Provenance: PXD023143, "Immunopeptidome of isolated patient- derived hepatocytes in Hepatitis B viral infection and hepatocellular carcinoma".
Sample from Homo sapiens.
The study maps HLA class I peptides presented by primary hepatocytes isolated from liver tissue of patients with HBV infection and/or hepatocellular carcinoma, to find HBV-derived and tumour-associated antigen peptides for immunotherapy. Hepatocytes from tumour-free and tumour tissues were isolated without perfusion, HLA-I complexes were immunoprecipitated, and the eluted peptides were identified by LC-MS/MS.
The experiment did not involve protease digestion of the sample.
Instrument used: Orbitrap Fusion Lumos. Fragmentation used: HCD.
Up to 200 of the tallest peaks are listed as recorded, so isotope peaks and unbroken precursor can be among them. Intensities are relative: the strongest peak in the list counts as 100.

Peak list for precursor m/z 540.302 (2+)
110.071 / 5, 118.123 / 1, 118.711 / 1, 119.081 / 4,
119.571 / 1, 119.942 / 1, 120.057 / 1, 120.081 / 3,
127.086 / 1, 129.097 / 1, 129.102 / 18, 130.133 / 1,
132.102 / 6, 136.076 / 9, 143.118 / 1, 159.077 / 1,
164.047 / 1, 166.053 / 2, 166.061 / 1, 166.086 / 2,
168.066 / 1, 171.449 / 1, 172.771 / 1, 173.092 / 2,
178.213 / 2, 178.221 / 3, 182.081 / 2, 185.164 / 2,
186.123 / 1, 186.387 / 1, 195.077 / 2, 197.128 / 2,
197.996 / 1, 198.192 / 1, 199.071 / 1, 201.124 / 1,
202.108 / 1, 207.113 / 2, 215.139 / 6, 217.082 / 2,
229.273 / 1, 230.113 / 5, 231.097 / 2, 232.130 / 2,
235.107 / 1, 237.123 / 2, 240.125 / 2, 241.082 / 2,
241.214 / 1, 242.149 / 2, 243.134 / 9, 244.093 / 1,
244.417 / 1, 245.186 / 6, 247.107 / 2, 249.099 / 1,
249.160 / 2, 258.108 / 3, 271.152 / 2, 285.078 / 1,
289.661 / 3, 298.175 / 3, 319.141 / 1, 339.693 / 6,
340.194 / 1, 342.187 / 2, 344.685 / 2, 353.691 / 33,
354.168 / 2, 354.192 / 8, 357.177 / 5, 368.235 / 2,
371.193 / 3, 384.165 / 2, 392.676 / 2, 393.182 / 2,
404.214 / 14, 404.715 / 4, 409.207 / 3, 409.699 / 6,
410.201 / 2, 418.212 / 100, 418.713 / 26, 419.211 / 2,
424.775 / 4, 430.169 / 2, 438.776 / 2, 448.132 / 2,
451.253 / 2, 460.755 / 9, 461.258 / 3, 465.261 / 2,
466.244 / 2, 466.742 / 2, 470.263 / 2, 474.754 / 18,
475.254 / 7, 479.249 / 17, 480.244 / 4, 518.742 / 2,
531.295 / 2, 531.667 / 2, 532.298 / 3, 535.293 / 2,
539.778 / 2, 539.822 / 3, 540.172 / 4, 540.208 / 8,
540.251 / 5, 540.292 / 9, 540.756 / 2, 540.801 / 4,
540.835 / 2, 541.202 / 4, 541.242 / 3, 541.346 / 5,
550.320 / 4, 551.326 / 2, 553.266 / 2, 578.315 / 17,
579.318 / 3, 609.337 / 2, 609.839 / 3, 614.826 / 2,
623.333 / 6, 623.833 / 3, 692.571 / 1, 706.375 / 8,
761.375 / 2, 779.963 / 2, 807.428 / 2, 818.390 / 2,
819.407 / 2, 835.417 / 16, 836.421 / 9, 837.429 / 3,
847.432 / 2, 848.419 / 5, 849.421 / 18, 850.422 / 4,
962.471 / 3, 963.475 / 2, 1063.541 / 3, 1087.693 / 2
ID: NRAHVQELL
Confidence: confident
Alternatives: nothing close
Chemical formula: C46H78N16O14; Neutral mass: 1078.589 Da; Order not shown by the fragments: N1-R2
Peak annotations: 110.071: H immonium | 132.102: y1 | 215.139: int. EL-CO | 230.113: int. QE-CO | 240.125: b4^2 | 243.134: int. EL | 245.186: y2 | 258.108: int. QE | 271.152: b2 | 289.661: b5^2 | 342.187: b3 | 344.685: b6-H2O^2 | 353.691: b6^2 | 354.192: b6^2 isotope | 357.177: int. VQE | 371.193: int. QEL | 409.207: b7-H2O^2 | 409.699: b7-NH3^2 | 410.201: b7-NH3^2 isotope | 418.212: b7^2 | 418.713: b7^2 isotope | 419.211: b7^2 2nd isotope | 451.253: a4 | 466.244: b8-NH3^2 | 466.742: b8-NH3^2 isotope | 470.263: int. VQEL | 474.754: b8^2 | 475.254: b8^2 isotope | 479.249: b4 | 531.295: precursor-H2O^2 | 550.320: a5 | 551.326: a5 isotope | 578.315: b5 | 579.318: b5 isotope | 706.375: b6 | 818.390: b7-NH3 | 835.417: b7 | 836.421: b7 isotope | 837.429: b7 2nd isotope